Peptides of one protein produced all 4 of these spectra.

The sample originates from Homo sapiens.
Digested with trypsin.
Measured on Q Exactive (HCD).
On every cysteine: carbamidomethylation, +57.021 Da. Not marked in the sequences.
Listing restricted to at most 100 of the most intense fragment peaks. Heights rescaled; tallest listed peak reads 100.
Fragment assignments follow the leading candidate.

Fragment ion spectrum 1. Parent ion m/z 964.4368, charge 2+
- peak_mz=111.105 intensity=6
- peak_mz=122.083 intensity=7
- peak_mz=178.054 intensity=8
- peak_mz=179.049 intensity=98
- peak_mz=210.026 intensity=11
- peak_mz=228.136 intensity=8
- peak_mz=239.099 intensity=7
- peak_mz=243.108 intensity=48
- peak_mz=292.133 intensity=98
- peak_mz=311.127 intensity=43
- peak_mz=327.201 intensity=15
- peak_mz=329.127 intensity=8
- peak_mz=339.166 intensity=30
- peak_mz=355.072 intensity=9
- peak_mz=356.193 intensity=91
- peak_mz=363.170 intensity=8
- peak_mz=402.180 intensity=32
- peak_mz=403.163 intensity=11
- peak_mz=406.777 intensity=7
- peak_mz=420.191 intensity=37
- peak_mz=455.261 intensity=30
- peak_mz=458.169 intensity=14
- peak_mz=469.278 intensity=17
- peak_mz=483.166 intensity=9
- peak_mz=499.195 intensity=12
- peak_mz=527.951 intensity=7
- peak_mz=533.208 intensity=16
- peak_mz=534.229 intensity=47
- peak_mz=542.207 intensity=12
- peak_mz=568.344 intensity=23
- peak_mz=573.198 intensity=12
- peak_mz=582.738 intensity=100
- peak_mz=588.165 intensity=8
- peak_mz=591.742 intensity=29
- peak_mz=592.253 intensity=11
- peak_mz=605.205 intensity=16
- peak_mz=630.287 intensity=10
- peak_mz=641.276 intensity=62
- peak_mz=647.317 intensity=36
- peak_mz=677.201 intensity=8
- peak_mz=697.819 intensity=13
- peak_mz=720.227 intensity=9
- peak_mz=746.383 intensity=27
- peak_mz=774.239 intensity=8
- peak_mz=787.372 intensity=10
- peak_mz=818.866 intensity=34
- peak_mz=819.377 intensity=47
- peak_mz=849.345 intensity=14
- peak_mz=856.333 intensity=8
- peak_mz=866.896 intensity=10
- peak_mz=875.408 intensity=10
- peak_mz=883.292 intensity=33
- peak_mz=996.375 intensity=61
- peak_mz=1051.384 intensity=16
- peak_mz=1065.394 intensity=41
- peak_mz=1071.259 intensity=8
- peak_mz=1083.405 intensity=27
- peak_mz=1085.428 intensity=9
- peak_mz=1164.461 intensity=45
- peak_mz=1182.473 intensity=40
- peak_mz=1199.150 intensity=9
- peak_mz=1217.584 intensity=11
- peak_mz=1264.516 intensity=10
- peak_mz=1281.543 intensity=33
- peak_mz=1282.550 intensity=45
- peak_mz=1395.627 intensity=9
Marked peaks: y1 = 179.049, int(NQ) = 243.108, y2 = 292.133, int(VLN) = 327.201, int(PCA) = 329.127, int(LNQ) = 356.193, y3-H2O = 402.180, y3-NH3 = 403.163, y3 = 420.191, int(VLNQ) = 455.261, int(PCAE) = 458.169, int(LNQL) = 469.278, y4 = 534.229, int(PCAED) = 573.198, b5 = 605.205, y5-NH3 = 630.287, y5 = 647.317, b6 = 720.227, y6 = 746.383, b7 = 883.292, b8 = 996.375, b9-H2O = 1065.394, b9 = 1083.405, b10-H2O = 1164.461, b10 = 1182.473, b11 = 1281.543, b11 M+1 = 1282.550
Candidate sequences: {"M[+15.9949]PCAEDYLSVVLNQLC": 0.95}

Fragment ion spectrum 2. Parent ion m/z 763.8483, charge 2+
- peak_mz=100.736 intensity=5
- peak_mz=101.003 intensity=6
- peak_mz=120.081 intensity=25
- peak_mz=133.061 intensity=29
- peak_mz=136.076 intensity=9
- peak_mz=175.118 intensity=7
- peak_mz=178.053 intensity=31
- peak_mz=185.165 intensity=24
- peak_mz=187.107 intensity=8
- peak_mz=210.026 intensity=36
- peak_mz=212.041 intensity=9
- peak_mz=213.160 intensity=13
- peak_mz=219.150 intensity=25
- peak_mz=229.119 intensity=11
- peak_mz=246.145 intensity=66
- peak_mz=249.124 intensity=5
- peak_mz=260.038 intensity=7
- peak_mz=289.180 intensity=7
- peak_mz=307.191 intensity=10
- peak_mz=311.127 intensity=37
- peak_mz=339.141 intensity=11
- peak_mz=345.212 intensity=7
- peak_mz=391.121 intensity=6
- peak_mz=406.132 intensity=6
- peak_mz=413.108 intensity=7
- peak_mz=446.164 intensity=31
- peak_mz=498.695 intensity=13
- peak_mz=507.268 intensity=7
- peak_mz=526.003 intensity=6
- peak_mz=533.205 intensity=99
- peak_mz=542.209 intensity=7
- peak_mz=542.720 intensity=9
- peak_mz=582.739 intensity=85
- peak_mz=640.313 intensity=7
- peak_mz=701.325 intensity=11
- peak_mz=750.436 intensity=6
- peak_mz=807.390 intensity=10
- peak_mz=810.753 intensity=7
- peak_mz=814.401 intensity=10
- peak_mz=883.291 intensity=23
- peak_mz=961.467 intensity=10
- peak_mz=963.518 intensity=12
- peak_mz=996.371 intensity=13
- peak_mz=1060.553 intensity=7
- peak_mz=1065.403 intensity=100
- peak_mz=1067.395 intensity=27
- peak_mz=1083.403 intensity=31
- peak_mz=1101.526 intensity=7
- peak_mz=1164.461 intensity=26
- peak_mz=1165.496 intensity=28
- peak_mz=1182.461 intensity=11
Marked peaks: y1 = 133.061, imm. Y = 136.076, y2-NH3 = 229.119, y2 = 246.145, y3 = 345.212, b7 = 883.291, b8 = 996.371, b9-H2O = 1065.403, b9 = 1083.403, b10-H2O = 1164.461, b10 = 1182.461
Candidate sequences: {"M[+15.9949]PCAEDYLSVVLN": 0.90, "MP[+15.9949]CAEDYLSVVLN": 0.10}

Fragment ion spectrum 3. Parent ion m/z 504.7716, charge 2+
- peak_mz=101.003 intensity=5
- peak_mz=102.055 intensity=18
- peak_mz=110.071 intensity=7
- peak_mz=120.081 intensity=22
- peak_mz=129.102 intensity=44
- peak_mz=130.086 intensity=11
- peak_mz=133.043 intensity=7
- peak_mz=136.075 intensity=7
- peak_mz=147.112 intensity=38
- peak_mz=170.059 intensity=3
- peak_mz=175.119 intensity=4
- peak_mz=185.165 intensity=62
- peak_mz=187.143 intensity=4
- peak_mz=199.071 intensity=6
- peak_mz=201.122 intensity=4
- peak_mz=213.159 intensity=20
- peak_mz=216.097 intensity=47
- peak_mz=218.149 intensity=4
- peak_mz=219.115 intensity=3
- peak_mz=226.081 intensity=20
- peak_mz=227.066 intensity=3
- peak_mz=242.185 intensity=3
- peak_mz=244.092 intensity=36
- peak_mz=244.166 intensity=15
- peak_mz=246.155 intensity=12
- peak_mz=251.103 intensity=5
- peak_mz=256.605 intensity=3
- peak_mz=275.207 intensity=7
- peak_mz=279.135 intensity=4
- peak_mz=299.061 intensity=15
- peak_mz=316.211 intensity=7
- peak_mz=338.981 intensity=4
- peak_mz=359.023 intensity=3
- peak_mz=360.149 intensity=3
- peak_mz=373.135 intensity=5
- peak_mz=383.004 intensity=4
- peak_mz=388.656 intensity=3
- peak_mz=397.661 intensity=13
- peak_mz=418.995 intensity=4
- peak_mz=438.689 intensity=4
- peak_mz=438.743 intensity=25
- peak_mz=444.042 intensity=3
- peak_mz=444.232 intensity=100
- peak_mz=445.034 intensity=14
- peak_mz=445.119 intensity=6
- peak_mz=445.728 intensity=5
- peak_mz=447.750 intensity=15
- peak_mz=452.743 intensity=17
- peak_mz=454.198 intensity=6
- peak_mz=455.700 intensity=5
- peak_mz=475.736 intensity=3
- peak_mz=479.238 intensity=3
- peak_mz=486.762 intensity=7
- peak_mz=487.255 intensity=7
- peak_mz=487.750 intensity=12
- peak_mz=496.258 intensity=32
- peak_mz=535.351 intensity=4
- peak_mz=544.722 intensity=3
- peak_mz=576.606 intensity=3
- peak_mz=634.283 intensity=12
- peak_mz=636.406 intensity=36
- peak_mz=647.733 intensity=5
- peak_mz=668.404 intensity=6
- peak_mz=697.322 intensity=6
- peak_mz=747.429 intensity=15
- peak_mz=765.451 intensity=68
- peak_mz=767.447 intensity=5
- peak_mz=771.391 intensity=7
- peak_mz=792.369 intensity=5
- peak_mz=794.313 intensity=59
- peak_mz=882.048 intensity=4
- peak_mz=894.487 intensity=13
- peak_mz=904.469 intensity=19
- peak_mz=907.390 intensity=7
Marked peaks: imm. E = 102.055, imm. F = 120.081, y1-H2O = 129.102, y1-NH3 = 130.086, y1 = 147.112, a2 = 216.097, b2-H2O = 226.081, b2-NH3 = 227.066, b2 = 244.092, y2 = 275.207, b3 = 373.135, y7-H2O 2+ = 438.743, y7 2+ = 447.750, precursor-NH3 2+ = 496.258, y5 = 636.406, y6 = 765.451, y7 = 894.487
Candidate sequences: {"NEETFLKK": 0.99}

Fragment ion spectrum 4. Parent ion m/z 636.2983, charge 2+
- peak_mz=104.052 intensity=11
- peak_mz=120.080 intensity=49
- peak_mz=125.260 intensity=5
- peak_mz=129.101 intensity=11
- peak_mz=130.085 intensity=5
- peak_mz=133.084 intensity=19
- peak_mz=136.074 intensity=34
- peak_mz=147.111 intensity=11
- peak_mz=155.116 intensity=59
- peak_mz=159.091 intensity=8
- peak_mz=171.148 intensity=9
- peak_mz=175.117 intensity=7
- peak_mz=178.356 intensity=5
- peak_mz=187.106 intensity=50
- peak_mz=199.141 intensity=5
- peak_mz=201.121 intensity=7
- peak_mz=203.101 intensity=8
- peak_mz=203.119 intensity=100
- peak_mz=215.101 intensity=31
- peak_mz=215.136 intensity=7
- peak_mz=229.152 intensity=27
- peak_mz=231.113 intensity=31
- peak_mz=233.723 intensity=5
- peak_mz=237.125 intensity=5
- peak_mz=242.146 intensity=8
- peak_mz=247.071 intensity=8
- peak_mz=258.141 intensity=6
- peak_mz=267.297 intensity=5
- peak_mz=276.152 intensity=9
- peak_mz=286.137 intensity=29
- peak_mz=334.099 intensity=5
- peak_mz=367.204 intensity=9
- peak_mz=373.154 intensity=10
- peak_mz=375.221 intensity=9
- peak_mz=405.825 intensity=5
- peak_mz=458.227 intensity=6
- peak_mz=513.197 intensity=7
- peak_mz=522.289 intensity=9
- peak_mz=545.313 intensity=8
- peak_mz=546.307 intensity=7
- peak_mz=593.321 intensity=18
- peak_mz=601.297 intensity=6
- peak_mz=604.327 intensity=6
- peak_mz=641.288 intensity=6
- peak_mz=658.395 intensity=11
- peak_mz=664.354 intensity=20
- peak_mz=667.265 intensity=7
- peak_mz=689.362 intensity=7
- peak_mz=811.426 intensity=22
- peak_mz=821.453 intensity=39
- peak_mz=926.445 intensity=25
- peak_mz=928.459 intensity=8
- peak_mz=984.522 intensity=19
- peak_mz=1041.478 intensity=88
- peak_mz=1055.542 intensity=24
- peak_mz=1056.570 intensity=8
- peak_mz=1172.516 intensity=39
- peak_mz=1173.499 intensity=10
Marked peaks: imm. M = 104.052, imm. F = 120.080, y1-H2O = 129.101, y1-NH3 = 130.085, y1 = 147.111, a2 = 203.119, b2 = 231.113, int(MD) = 247.071, y2-H2O = 258.141, y2 = 276.152, y3 = 375.221, y4 = 522.289, y5 = 593.321, y6 = 664.354, y7 = 811.426, y8 = 926.445, y9 = 1041.478, y10 = 1172.516
Candidate sequences: {"VMDDFAAFVEK": 0.99}

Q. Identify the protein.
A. Albumin (ALB, P02768).

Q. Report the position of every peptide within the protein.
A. NEETFLKK (154-161), MPCAEDYLSVVLN (470-482), MPCAEDYLSVVLNQLC (470-485), VMDDFAAFVEK (571-581).

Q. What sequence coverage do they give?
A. 6% coverage, from 35 of 609 residues.